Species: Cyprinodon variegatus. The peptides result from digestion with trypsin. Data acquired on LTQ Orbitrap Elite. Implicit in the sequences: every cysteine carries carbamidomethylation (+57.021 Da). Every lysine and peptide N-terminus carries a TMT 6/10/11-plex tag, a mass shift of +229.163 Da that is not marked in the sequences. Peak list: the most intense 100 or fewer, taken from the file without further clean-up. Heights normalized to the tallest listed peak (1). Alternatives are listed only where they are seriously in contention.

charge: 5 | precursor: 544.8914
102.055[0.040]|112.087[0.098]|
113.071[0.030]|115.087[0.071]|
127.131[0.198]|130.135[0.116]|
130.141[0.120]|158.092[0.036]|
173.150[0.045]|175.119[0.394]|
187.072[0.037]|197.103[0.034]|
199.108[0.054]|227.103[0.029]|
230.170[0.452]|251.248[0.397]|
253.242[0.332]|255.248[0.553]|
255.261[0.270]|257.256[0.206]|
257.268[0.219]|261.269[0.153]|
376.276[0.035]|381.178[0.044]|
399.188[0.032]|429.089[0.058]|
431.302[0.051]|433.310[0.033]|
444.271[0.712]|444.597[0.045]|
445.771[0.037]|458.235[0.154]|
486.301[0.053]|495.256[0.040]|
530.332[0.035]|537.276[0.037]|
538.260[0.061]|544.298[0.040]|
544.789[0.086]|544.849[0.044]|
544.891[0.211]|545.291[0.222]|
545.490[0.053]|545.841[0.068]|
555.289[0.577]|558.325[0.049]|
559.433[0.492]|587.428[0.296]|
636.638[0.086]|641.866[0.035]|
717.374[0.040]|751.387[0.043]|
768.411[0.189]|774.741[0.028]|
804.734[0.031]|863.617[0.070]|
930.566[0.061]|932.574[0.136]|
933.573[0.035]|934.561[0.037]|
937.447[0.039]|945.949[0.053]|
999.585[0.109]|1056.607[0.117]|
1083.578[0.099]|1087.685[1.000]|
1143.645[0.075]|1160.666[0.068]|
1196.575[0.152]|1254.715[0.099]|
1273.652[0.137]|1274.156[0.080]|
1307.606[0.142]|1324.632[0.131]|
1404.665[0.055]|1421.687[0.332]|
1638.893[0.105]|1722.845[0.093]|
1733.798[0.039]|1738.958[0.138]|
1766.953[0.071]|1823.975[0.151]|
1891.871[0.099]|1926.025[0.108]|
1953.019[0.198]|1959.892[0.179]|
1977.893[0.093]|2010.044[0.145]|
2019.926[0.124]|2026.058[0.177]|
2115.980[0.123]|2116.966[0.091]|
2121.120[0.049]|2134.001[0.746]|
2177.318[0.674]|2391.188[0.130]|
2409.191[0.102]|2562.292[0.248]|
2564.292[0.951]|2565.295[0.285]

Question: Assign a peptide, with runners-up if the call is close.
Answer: KPEGEGSRPQGGQGEGRPPADR
How sure: almost certain, 99%
Other contenders: none

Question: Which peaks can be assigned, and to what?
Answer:
175.119 y1
458.235 y4
555.289 y5
768.411 y7
1196.575 y12
1324.632 y13
1421.687 y14
636.638 y19(3+)
2134.001 y21
587.428 b1
999.585 b5
1056.607 b6
1143.645 b7
1638.893 b12
1766.953 b13
1823.975 b14
1953.019 b15
2010.044 b16
1083.578 b17(2+)
1273.652 b21(2+)
158.092 y1-17
537.276 y5-18
538.260 y5-17
751.387 y7-17
937.447 y9-17
1307.606 y13-17
1404.665 y14-17
945.949 y19-17(2+)
2019.926 y20-17
2115.980 y21-18
641.866 b8-17(2+)
559.433 a1
1738.958 a13
544.891 p(5+)
381.178 internal-PPAD
102.055 immonium E
112.087 immonium R-17
230.170 cleaved tag
127.131 tag reporter
130.135 tag reporter
130.141 tag reporter
1274.156 b21(2+) M+1
2116.966 y21-18 M+1